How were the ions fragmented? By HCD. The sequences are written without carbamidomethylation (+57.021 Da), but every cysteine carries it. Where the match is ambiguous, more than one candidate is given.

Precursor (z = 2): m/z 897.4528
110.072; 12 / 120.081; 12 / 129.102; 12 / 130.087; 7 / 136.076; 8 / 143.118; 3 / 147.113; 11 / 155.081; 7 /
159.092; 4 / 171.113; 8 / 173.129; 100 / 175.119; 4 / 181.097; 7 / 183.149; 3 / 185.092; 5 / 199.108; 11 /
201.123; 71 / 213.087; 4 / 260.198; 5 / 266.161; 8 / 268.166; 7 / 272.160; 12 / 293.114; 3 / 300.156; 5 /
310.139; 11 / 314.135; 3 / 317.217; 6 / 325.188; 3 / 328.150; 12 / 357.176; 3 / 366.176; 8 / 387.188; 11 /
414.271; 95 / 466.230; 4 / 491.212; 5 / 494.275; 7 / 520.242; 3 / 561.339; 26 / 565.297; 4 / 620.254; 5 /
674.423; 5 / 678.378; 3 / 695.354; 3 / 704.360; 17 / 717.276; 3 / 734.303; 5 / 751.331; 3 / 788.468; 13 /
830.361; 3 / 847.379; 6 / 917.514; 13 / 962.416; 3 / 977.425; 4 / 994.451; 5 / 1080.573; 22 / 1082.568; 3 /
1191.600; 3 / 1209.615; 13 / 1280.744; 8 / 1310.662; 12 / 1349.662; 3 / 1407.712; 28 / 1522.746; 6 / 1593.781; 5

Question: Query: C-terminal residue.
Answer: K = lysine.

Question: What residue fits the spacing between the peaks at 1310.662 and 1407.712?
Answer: The match is proline (P): gap 97.050, residue mass 97.053.

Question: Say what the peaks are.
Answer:
mz,ion
147.113,y1 +K
260.198,y2 +L
317.217,y3 +G
414.271,y4 +P
561.339,y5 +F
674.423,y6 +L
788.468,y7 +N
917.514,y8 +E
1080.573,y9 +Y
1209.615,y10 +E
1310.662,y11 +T
1407.712,y12 +P
704.360,y12 2+
1522.746,y13 +D
1593.781,y14 +A
201.123,b2 +SL
272.160,b3 +A
387.188,b4 +D
129.102,y1-H2O
130.087,y1-NH3
1191.600,y10-H2O
695.354,y12-H2O 2+
466.230,b5-H2O
173.129,a2
143.118,int GL-CO
155.081,int PG
171.113,int GL
181.097,int PT-H2O
185.092,int DP-CO
199.108,int PT
213.087,int DP
268.166,int PGL
293.114,int EY
300.156,int LAD
310.139,int PTE-H2O
314.135,int DPT
328.150,int PTE
357.176,int ENL
491.212,int PTEY
520.242,int YENL
620.254,int PTEYE
734.303,int PTEYEN
120.081,imm(F)
136.076,imm(Y)

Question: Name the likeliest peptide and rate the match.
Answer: SLADPTEYENLFPGLK
Reliability: 99%

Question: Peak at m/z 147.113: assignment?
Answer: m/z 147.113 is identified as y1, representing the last residue (K), charge 1+.

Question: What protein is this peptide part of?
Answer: Coatomer subunit beta' (COPB2, P35606), residues 787 to 802.